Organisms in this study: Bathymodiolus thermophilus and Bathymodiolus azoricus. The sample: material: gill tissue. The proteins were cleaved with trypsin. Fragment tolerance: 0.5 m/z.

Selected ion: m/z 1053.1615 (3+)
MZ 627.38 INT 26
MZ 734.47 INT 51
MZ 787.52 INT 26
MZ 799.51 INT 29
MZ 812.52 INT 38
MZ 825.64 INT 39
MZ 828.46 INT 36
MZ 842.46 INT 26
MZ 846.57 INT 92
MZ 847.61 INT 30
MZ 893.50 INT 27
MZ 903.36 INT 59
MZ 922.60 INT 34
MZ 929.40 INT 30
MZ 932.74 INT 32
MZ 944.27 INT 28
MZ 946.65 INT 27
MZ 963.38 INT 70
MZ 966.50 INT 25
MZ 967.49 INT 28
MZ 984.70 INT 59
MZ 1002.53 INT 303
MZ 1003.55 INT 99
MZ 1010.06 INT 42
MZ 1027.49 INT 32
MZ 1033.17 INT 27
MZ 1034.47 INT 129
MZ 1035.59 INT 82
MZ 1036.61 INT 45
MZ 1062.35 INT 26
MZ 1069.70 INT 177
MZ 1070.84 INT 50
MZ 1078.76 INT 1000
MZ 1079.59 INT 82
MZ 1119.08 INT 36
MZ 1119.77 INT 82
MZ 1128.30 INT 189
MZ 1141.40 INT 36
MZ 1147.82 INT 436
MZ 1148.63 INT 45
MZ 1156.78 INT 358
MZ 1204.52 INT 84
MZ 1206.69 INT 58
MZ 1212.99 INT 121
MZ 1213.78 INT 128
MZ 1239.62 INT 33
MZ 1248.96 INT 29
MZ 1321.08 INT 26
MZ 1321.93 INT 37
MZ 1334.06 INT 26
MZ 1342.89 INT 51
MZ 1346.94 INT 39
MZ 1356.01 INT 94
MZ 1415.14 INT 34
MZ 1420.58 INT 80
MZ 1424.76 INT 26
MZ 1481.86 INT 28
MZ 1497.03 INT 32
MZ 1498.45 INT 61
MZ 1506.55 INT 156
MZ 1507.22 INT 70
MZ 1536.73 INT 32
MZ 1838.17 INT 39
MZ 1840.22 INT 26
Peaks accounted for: 734.47 is y7; 963.38 is y9; 1034.47 is y10; 1147.82 is y11; 893.50 is y17(2+); 1078.76 is y21(2+); 1128.30 is y22(2+); 1156.78 is y23(2+); 1342.89 is y27(2+); 846.57 is b9; 903.36 is b10; 1002.53 is b11; 1356.01 is b28(2+); 1506.55 is b31(2+); 1069.70 is y21-H2O(2+); 828.46 is b9-H2O; 1212.99 is y24(2+) or b25(2+); 847.61 is b9 iso1; 1003.55 is b11 iso1; 1035.59 is y10 iso1; 1148.63 is y11 iso1
Peptide candidates:
* DASAESTALGVPTTASDSDFSIAQTNTAEATK (probable, 90%)
Chemical formula: C130H209N35O56
Mass error: +1.4 ppm
Intensity explained: 67%
Bond coverage: 11 of 31
Order not fixed by the main ion series: D1-E5, S6-L9, P12-A15, S16-S21, Q24-T25, N26-A28, E29-T31